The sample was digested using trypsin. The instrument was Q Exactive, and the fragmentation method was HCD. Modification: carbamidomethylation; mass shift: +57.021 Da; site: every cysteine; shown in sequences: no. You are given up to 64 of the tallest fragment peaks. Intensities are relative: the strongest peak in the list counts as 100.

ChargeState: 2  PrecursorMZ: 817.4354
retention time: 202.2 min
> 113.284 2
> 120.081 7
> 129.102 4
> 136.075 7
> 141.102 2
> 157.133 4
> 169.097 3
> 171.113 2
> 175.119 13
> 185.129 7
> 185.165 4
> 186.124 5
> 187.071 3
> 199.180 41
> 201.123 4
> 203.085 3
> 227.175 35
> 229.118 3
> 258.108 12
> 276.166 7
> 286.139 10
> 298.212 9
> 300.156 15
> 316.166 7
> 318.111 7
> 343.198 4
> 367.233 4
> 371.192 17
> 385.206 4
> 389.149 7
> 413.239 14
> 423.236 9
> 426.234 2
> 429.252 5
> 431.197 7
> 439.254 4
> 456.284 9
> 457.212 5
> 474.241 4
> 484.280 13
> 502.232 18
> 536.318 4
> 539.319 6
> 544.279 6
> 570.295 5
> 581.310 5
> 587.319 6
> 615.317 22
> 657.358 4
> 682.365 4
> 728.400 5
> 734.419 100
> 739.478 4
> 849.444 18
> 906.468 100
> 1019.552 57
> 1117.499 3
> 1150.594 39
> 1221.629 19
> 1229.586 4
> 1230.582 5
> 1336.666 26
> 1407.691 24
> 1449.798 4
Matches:
- LLADAMLGDPTLFTR (prob. 0.99)
Modified residues: none | Formula: C73H120N18O22S | Mass error: +1.1 ppm | Matched intensity: 83% | Bond coverage: 12 of 14
Annotation: 175.119 y1; 276.166 y2; 423.236 y3; 536.318 y4; 734.419 y6; 849.444 y7; 906.468 y8; 1019.552 y9; 1150.594 y10; 1221.629 y11; 1336.666 y12; 1407.691 y13; 227.175 b2; 298.212 b3; 413.239 b4; 484.280 b5; 615.317 b6; 728.400 b7; 199.180 a2; 456.284 a5; 587.319 a6; 157.133 int LA-CO; 171.113 int LG; 185.129 int LA; 187.071 int AD; 203.085 int AM; 258.108 int ADA; 286.139 int LGD; 300.156 int LAD; 316.166 int AML; 318.111 int DAM; 371.192 int LADA; 389.149 int ADAM; 431.197 int DAML; 120.081 imm F